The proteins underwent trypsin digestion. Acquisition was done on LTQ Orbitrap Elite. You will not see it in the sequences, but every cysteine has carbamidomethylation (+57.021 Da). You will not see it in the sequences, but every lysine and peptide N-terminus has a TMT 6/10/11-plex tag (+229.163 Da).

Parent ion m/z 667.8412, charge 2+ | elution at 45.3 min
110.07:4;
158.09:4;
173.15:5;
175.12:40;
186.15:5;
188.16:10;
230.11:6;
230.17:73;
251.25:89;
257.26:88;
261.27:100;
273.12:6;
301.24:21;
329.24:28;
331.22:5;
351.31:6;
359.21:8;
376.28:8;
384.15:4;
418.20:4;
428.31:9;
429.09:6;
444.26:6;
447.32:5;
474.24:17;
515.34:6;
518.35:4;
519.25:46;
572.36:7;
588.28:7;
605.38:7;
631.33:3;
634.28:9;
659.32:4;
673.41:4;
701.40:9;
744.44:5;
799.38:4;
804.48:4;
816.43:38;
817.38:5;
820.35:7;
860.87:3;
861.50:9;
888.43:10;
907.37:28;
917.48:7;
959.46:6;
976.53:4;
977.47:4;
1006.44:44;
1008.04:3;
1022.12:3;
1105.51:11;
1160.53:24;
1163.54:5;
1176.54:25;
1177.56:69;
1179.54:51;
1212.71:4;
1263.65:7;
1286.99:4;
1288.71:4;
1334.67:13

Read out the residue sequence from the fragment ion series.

Precursor m/z = 667.8412, charge = 2+, neutral mass = 1333.668 Da.

y series read C-terminus first; origin at water plus a proton (19.018):
y1 175.12: +156.10 = R
y3 418.20: +243.08 = perhaps D + Q, or E + N (order unknown)
y4 519.25: +101.05 = T
y5 634.28: +115.03 = D
y? 820.35: +186.07 = perhaps W, or A + D, or E + G (order unknown)
y? 907.37: +87.02 = S
y? 1006.44: +99.07 = V
The gap from the last y ion to the whole peptide (MH+) is 328.24, which corresponds to V with the terminal +229.16

b series read N-terminus first; origin at a proton (1.007):
b1 329.24: +328.23 = V with the terminal +229.16
b2 428.31: +99.07 = V
b3 515.34: +87.03 = S
b4 572.36: +57.02 = G
b5 701.40: +129.04 = E
b6 816.43: +115.03 = D
b7 917.48: +101.05 = T
Delta (MH+ - H2O - last b): 399.18 = unidentified residues

Together the steps give VVSGEDT(243.08 Da)R, with each open stretch written as its mass.

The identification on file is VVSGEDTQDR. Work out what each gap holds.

Gap 243.08 -> QD (243.086)
Total: 1333.668 Da calculated, 1333.668 Da from the precursor.

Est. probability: 99%
Peak identities: [(158.09, "y1-17"), (175.12, "y1"), (230.17, "tag ion"), (273.12, "y2-17"), (301.24, "a1"), (329.24, "b1"), (418.20, "y3"), (428.31, "b2"), (515.34, "b3"), (519.25, "y4"), (572.36, "b4"), (634.28, "y5"), (673.41, "a5"), (701.40, "b5"), (816.43, "b6"), (820.35, "y7"), (907.37, "y8"), (917.48, "b7"), (1006.44, "y9"), (1334.67, "precursor")]